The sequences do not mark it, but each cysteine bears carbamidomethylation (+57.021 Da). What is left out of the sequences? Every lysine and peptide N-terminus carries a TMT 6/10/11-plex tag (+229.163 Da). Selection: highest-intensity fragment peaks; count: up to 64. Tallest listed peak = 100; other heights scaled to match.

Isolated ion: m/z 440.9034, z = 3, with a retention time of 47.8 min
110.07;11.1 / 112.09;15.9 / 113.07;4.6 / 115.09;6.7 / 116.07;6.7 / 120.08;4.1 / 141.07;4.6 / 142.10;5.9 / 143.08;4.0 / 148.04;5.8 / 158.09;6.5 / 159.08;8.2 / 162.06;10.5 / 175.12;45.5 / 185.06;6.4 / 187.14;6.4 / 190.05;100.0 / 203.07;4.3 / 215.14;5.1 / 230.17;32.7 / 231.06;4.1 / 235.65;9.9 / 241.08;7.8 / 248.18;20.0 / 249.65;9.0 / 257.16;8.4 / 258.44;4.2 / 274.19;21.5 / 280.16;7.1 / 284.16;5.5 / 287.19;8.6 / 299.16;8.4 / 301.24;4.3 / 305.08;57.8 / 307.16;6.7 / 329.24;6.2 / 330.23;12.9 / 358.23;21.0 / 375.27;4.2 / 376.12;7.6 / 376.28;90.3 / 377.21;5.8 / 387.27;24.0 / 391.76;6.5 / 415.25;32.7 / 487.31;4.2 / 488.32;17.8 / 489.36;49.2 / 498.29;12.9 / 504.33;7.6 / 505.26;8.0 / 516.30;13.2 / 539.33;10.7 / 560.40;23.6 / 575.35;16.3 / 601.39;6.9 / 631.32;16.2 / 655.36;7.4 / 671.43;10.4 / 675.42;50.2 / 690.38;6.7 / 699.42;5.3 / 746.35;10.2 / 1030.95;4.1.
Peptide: GAGTDDSTLVR, probability 0.99
Modified residues: only the fixed ones
Intensity explained: 33%
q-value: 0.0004
Source protein: Annexin A7 (Anxa7, Q07076)
Residues: 406-416
Precursor neutral mass: 1319.688 Da
Residues the ladder does not order: none
Ions assigned:
imm(R-NH3)	112.09
y1-NH3	158.09
y1	175.12
tag ion	230.17
y2-NH3	257.16
y2	274.19
b1	287.19
a2	330.23
b2	358.23
y3	387.27
b3	415.25
y4	488.32
b4-H2O	498.29
b4	516.30
y5	575.35
b5	631.32
y6	690.38
b6	746.35

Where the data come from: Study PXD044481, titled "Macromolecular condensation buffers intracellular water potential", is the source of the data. Taxon: Mus musculus. Lysis in urea, Lys-C/trypsin digestion, TMT10plex labelling, pooled, basic pH reverse-phase fractionation into 18 fractions, nanoLC-MS/MS on Q Exactive Plus, data-dependent acquisition. Sample conditions: material: primary lung fibroblasts; tmt channels: control, hypoosmotic, hyperosmotic, low temperature, high temperature (duplicates) mixed in one run. Proteins were cut into peptides with trypsin. Fragment ions were generated by HCD.